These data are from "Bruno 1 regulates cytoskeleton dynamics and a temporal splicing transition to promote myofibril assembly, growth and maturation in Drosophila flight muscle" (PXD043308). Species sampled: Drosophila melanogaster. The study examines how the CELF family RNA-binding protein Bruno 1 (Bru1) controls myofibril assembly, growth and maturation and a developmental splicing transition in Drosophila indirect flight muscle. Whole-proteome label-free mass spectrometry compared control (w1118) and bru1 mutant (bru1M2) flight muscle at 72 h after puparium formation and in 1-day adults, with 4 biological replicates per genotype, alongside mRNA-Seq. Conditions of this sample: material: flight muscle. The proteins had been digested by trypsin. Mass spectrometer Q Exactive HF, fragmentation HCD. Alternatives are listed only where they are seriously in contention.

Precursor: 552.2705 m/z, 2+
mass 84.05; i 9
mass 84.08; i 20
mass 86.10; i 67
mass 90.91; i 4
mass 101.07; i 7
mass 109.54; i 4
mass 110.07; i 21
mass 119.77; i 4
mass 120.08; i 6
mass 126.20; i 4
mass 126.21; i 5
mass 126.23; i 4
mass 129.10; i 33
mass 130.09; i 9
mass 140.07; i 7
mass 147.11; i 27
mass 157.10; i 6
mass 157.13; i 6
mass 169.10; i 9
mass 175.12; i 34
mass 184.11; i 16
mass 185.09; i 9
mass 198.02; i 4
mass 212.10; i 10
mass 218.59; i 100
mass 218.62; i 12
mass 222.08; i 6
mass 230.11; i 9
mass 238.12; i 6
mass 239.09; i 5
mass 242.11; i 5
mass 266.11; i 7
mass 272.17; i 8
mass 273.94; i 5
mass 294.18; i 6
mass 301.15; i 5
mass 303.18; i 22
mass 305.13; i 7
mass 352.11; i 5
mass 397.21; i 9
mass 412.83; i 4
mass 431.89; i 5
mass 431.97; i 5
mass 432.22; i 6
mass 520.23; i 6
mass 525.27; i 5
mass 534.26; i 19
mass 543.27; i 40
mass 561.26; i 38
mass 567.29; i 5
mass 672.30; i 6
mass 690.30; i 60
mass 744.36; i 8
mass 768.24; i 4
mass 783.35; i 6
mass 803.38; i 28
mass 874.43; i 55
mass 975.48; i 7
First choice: QTALEEEQR (confidence 99%)
Mods: none
Elemental formula: C44H74N14O19
Theoretical neutral mass: 1102.5255 Da
Precursor error: +0.9 ppm
Bond coverage: 8 of 8
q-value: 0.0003
Neutral mass: 1102.526 Da
Peptide ends: one end was not made by the enzyme
Order taken from the database: none
Fragment annotation:
- 84.05: immonium E-H2O
- 86.10: immonium L/I
- 101.07: a(1)
- 175.12: y(1)
- 212.10: b(2)-H2O
- 230.11: b(2)
- 301.15: b(3)
- 303.18: y(2)
- 397.21: b(4)-NH3
- 432.22: y(3)
- 525.27: b(5)-H2O
- 561.26: y(4)
- 672.30: y(5)-H2O
- 690.30: y(5)
- 783.35: b(7)-H2O
- 803.38: y(6)
- 874.43: y(7)
- 975.48: y(8)